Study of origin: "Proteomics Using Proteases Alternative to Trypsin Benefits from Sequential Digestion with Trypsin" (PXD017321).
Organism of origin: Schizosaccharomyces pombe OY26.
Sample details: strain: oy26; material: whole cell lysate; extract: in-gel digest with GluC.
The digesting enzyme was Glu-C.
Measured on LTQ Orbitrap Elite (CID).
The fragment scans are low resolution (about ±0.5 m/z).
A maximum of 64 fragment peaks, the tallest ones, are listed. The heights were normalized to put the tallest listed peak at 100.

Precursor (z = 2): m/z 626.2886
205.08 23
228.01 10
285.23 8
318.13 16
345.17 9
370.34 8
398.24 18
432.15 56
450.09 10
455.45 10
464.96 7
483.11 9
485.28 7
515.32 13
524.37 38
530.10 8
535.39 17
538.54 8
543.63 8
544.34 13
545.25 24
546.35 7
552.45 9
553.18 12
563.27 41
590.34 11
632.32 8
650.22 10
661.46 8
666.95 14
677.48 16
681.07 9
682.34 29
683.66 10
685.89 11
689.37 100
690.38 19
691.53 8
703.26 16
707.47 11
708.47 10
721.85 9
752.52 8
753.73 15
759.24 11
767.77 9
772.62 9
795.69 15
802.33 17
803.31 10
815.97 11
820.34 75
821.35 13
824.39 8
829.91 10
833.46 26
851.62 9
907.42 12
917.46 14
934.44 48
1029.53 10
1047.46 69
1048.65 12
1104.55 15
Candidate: IC[+57.0215]ASMSGLNIGE (confident, 99%)
Molecular formula: C50H86N14O19S2
Monoisotopic mass: 1250.5635 Da
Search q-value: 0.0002
Protein's organism: Schizosaccharomyces pombe
Precursor neutral mass: 1250.563 Da
Order taken from the database: I1-A3, L8-N9
Marked peaks: y2+ at 205.08; y3+ at 318.13; b3+ at 345.17; y4+ or b4+ at 432.15; y5+ at 545.25; y5+ M+1 at 546.35; b5+ at 563.27; b6-H2O+ at 632.32; b6+ at 650.22; y7+ at 689.37; y7+ M+1 at 690.38; b8-H2O+ or y8-H2O+ at 802.33; y8+ at 820.34; y8+ M+1 at 821.35; y9+ at 907.42; b9+ at 934.44; b10-H2O+ at 1029.53; b10+ at 1047.46; b10+ M+1 at 1048.65; b11+ at 1104.55